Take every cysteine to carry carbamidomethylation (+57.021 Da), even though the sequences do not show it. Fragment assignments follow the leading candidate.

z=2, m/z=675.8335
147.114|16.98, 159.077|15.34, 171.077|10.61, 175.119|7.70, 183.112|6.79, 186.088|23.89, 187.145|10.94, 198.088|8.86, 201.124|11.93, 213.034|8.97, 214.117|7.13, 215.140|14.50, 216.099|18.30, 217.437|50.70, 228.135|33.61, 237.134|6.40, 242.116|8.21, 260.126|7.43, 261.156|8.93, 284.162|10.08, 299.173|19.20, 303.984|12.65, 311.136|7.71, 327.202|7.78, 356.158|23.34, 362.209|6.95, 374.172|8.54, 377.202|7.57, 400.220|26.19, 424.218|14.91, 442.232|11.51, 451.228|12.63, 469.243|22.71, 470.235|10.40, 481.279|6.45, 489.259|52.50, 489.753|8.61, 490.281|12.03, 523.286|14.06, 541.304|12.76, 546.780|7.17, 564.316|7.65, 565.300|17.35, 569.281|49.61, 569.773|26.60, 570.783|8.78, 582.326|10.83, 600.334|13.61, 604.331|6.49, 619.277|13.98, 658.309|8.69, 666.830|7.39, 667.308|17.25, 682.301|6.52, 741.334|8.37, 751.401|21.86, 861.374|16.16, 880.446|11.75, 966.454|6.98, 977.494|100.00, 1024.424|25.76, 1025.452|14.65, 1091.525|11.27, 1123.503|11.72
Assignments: 147.114 -> y1 +K, 490.281 -> y4 +ETL, 604.331 -> y5 +N, 751.401 -> y6 +F, 880.446 -> y7 +E, 977.494 -> y8 +P, 489.259 -> y8^2, 1091.525 -> y9 +N, 159.077 -> b2 +TG, 260.126 -> b3 +T, 374.172 -> b4 +N, 861.374 -> b8, 242.116 -> b3-H2O, 356.158 -> b4-H2O, 666.830 -> parent-H2O^2, 667.308 -> parent-NH3^2
Likeliest peptide: TGTNPEFNETLK (confident)
Chemical formula: C58H91N15O22; Intensity explained: 33%; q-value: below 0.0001; Protein's organism: Bos taurus; Residues whose order the peaks leave open: T1-G2, E9-L11

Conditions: Source organism: Bos taurus. Experimental condition: material: hypothalamic arcuate nucleus. Digested with trypsin. The fragmentation method was HCD, and the measurements were made on Q Exactive HF.